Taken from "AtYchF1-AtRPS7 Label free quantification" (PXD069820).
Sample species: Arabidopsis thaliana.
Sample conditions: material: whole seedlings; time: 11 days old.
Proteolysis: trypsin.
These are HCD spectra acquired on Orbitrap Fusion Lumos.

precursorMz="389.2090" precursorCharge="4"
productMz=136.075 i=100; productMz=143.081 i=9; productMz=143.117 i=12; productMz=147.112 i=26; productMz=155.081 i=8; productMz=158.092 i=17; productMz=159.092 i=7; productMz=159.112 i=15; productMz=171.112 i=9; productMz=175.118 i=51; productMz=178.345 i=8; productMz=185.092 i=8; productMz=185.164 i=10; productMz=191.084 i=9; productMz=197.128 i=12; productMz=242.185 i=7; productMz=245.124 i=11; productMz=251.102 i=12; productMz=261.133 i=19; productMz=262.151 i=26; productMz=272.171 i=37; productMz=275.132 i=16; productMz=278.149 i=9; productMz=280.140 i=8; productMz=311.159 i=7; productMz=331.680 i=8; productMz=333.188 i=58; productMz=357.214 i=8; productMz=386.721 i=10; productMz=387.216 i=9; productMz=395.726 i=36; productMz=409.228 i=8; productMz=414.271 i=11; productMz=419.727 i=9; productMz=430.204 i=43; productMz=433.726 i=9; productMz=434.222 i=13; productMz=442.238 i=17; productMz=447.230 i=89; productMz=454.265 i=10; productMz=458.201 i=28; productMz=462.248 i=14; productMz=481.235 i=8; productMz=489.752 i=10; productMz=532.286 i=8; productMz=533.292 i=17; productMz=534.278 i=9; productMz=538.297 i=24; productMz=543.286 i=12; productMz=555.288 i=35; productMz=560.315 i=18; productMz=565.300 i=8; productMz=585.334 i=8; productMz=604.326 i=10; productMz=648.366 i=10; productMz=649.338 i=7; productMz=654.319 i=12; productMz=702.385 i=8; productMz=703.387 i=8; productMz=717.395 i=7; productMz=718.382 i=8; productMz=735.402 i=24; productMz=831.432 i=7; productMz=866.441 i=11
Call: KKIDYSMQLNASR 0.99
Modified residues: none | Elemental formula: C66H112N20O21S | Calculated monoisotopic mass: 1552.8032 Da | Precursor error: +2.4 ppm | Bonds covered: 8 of 12 | Order not shown by the fragments: K1-Y5
Fragment ions: 136.075 is Y immonium | 158.092 is y1-NH3 | 175.118 is y1 | 242.185 is internal-KI | 245.124 is y2-NH3 | 251.102 is internal-YS | 262.151 is y2 | 333.188 is y3 | 357.214 is internal-KID | 430.204 is y4-NH3 | 433.726 is b7++ | 447.230 is y4 | 543.286 is y5-NH3 | 560.315 is y5 | 648.366 is b5 | 717.395 is b6-H2O | 718.382 is b6-NH3 | 735.402 is b6 | 866.441 is b7